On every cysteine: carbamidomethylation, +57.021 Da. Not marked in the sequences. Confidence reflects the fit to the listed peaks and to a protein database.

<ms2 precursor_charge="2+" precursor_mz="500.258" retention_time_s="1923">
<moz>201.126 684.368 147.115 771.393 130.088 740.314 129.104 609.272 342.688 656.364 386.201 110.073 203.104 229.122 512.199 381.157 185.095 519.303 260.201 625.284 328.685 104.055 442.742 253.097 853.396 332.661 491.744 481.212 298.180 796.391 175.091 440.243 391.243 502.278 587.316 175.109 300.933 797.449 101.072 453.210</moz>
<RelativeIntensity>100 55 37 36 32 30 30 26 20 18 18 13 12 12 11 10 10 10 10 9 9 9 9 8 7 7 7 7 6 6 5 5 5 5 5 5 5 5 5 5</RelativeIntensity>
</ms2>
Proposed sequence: DIDHQMIK 0.99
Chemical formula: C42H70N12O14S
Matched intensity: 74%
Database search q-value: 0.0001
Residues whose order the peaks leave open: none
Peak labels:
imm. Q	101.072
imm. M	104.055
imm. H	110.073
y1-H2O+	129.104
y1-NH3+	130.088
y1+	147.115
a2+	201.126
b2+	229.122
int(DH)	253.097
y2+	260.201
y5++	328.685
int(DHQ)	381.157
y6++	386.201
y3+	391.243
y7++	442.742
b4+	481.212
prec-NH3++	491.744
y4-NH3+	502.278
int(DHQM)	512.199
y4+	519.303
b5+	609.272
y5+	656.364
b6+	740.314
y6+	771.393
b7+	853.396

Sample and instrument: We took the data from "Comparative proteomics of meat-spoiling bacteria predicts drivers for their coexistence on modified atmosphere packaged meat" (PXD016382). Sample details: material: bacterial cells; medium: meat simulation medium; time: exponential growth phase. Proteolytic enzyme: trypsin. The mass spectrometer used was Q Exactive HF-X, with HCD as the fragmentation method.